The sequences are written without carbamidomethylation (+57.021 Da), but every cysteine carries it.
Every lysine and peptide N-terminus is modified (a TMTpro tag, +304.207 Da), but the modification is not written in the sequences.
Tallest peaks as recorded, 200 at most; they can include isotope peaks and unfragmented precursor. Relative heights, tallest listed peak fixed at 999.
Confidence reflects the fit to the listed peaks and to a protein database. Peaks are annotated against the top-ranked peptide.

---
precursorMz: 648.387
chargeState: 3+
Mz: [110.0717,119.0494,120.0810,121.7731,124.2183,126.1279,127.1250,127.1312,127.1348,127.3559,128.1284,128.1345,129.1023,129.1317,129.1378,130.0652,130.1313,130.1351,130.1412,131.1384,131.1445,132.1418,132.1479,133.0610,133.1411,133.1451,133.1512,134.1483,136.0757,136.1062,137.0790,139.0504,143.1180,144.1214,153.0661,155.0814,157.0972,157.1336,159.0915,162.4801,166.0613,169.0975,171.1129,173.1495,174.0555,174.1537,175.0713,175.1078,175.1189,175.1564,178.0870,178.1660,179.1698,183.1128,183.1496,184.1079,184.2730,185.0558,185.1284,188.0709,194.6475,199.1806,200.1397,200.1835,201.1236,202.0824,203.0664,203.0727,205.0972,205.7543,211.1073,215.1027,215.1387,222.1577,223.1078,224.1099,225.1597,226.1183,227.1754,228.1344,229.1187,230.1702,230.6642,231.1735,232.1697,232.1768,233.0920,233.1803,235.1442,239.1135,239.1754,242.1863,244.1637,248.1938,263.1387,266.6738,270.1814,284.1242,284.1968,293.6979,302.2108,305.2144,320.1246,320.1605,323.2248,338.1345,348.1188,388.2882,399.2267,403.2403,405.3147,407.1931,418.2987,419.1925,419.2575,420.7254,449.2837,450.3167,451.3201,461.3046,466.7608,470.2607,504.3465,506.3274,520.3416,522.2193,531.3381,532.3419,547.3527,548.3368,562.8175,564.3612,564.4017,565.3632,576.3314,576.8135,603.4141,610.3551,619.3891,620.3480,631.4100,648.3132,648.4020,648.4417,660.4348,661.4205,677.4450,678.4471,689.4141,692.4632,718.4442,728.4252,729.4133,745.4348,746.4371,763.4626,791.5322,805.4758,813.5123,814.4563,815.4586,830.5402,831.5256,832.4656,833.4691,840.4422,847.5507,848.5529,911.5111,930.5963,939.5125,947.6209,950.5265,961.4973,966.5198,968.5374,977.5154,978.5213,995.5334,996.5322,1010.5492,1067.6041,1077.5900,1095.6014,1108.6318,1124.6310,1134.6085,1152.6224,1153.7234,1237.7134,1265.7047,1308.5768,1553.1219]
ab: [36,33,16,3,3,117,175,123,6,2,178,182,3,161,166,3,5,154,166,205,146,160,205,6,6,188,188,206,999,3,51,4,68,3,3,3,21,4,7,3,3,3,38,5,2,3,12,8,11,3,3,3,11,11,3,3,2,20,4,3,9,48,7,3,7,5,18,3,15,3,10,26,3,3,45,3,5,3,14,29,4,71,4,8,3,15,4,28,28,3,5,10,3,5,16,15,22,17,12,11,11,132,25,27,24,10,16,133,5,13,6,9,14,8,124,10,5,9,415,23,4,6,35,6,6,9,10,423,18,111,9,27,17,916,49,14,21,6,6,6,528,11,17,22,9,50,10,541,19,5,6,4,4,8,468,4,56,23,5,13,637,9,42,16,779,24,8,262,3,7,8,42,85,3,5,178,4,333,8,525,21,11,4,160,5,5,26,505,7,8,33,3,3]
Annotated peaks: 451.3201 = y_1+; 565.3632 = y_2+; 678.4471 = y_3+; 791.5322 = y_4+; 848.5529 = y_5+; 947.6209 = y_6+; 419.2575 = b_1+; 532.3419 = b_2+; 631.4100 = b_3+; 746.4371 = b_4+; 833.4691 = b_5+; 996.5322 = b_6+; 1095.6014 = b_7+; 1152.6224 = b_8+; 1265.7047 = b_9+; 547.3527 = y_2-H2O+; 548.3368 = y_2-NH3+; 660.4348 = y_3-H2O+; 661.4205 = y_3-NH3+; 831.5256 = y_5-NH3+; 930.5963 = y_6-NH3+; 728.4252 = b_4-H2O+; 729.4133 = b_4-NH3+; 815.4586 = b_5-H2O+; 978.5213 = b_6-H2O+; 1077.5900 = b_7-H2O+; 1134.6085 = b_8-H2O+; 504.3465 = a_2+; 603.4141 = a_3+; 718.4442 = a_4+; 805.4758 = a_5+; 968.5374 = a_6+; 1067.6041 = a_7+; 1124.6310 = a_8+; 1237.7134 = a_9+; 129.1023 = VG-CO internal; 143.1180 = GI-CO internal; 157.0972 = VG internal; 171.1129 = GI internal; 175.0713 = DS-CO internal; 185.0558 = DS-H2O internal; 199.1806 = II-CO internal; 200.1397 = IN-CO internal; 203.0664 = DS internal; 215.1027 = VD internal; 227.1754 = II internal; 228.1344 = IN internal; 235.1442 = YV-CO internal; 263.1387 = YV internal; 270.1814 = VGI internal; 284.1968 = GII internal; 320.1605 = YVG internal; 407.1931 = SYVG internal; 136.0757 = Imm-Y; 305.2144 = cleaved tag; 126.1279 = reporter; 127.1250 = reporter; 127.1312 = reporter; 127.1348 = reporter; 128.1284 = reporter; 128.1345 = reporter; 129.1317 = reporter; 129.1378 = reporter; 130.1313 = reporter; 130.1351 = reporter; 130.1412 = reporter; 131.1384 = reporter; 131.1445 = reporter; 132.1418 = reporter; 132.1479 = reporter; 133.1411 = reporter; 133.1451 = reporter; 133.1512 = reporter; 134.1483 = reporter; 137.0790 = Imm-Y iso1; 144.1214 = GI-CO internal iso1; 200.1835 = II-CO internal iso1
Candidate: NLVDSYVGIINK - very high
PTMs: only the fixed ones | Theoretical neutral mass: 1942.1385 Da | Intensity explained: 90% | Bond coverage: 11 of 11 | Protein: Dynamin-2 (DNM2, A0A9F2QXR2) | Protein's organism: Python bivittatus

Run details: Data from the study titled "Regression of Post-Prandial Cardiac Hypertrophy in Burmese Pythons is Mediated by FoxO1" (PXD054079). Sample organism: Python bivittatus. Conditions of this sample: material: heart ventricle tissue; mixed: pooled feeding timepoints (TMT multiplex). The enzyme used for digestion was trypsin. Instrument for these spectra: Q Exactive HF-X. Processing: isotope clusters collapsed and converted to charge 1; other peaks left as measured.